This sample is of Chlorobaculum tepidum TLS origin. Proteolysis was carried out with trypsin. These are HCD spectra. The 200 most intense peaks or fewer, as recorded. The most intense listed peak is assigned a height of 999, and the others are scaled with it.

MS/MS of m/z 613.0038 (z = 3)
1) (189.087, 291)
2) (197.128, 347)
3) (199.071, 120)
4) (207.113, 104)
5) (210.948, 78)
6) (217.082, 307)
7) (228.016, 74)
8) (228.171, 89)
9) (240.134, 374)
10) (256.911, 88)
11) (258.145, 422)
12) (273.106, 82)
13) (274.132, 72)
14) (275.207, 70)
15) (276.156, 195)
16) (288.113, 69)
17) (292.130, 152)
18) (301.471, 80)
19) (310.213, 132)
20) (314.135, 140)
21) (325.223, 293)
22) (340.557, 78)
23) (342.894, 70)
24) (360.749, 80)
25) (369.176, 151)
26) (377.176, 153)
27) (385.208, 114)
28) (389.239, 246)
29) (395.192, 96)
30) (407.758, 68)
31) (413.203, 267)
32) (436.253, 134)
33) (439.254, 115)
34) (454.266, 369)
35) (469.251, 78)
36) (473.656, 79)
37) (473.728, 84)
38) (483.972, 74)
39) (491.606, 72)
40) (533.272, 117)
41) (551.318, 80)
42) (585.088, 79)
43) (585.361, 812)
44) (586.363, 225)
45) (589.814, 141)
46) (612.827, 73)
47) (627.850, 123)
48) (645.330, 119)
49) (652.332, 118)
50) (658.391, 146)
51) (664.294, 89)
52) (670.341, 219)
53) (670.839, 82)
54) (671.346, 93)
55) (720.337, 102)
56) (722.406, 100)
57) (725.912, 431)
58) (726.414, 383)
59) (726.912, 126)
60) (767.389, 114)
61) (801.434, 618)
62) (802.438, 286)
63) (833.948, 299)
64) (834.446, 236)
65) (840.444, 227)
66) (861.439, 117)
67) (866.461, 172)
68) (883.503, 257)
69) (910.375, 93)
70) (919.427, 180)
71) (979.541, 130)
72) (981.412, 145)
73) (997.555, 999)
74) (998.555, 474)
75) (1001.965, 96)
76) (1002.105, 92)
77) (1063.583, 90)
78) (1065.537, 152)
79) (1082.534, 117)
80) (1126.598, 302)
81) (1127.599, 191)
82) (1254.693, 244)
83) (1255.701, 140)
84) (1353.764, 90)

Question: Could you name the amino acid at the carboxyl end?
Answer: Residue: lysine (K).

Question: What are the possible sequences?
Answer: AVSEPVKEPVSEPVIEK - very high

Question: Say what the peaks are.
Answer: 997.555 is y9 | 585.361 is y5 | 801.434 is y7 | 998.555 is y9 13C | 725.912 is y13^2 | 258.145 is b3 | 726.414 is y13^2 13C | 240.134 is b3-18 | 454.266 is EPVK internal | 197.128 is PV internal | 217.082 is SE internal | 1126.598 is y10 | 833.948 is y15^2 | 325.223 is PVK internal | 189.087 is SE-28 internal | 802.438 is y7 13C | 413.203 is VSEP internal | 389.239 is y3 | 1254.693 is y11 | 834.446 is y15^2 13C | 840.444 is b8 | 586.363 is y5 13C | 276.156 is y2 | 1127.599 is y10 13C | 369.176 is b4-18 | 1255.701 is y11 13C | 314.135 is SEP internal | 310.213 is PVI internal | 979.541 is y9-18 | 726.912 is y13^2 13C2 | 627.850 is y11^2 | 199.071 is SE-18 internal | 439.254 is EPVI internal | 1353.764 is y12 | 228.171 is VK internal | 551.318 is PVKEP internal | 469.251 is b9^2

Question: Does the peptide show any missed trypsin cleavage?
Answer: The missed-cleavage count is 1, with no cut after K7.

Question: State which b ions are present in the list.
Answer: b3, b8 and b9.

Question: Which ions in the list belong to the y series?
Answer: y2, y3, y5, y7, y9, y10, y11, y12, y13 and y15.

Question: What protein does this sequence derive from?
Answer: Uncharacterized protein (CT1940, Q8KB51), residues 644 to 660.